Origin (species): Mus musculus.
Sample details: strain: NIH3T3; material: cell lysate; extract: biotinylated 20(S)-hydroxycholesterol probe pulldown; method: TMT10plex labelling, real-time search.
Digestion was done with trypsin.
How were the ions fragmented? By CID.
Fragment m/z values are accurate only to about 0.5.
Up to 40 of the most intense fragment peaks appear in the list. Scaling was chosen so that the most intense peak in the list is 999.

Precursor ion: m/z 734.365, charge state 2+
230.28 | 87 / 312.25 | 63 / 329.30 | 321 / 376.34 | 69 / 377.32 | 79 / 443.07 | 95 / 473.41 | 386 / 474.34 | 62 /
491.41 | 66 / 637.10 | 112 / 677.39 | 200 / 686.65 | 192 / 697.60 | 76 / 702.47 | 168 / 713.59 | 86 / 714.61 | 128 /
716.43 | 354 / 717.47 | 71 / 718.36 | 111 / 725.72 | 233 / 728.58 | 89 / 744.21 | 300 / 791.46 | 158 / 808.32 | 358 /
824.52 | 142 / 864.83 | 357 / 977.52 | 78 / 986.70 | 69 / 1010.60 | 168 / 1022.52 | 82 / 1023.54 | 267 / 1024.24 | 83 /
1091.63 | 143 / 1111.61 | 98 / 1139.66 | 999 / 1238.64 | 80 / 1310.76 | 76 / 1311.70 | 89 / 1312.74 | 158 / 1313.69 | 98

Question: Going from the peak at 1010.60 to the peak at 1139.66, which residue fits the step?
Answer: That is a gap of 129.06, so it matches glutamate (E) (residue mass 129.04).

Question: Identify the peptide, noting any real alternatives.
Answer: (tmt)-FNGEFWEPGR 99%

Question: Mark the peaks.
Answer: 1139.66 = b7; 473.41 = b2-H2O; 329.30 = y3; 725.72 = p-H2O 2+; 677.39 = b4; 1010.60 = b6; 791.46 = y6; 1091.63 = y9; 824.52 = b5; 1111.61 = a7; 377.32 = b1; 977.52 = y8; 491.41 = b2; 312.25 = y3-NH3

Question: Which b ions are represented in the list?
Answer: b1, b2, b4, b5, b6 and b7.

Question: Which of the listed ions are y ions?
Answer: y3, y6, y8 and y9.

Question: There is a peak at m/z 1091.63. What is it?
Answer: m/z 1091.63 is identified as y9, representing the last 9 residues (NGEFWEPGR), charge 1+.

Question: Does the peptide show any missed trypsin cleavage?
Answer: No site was missed.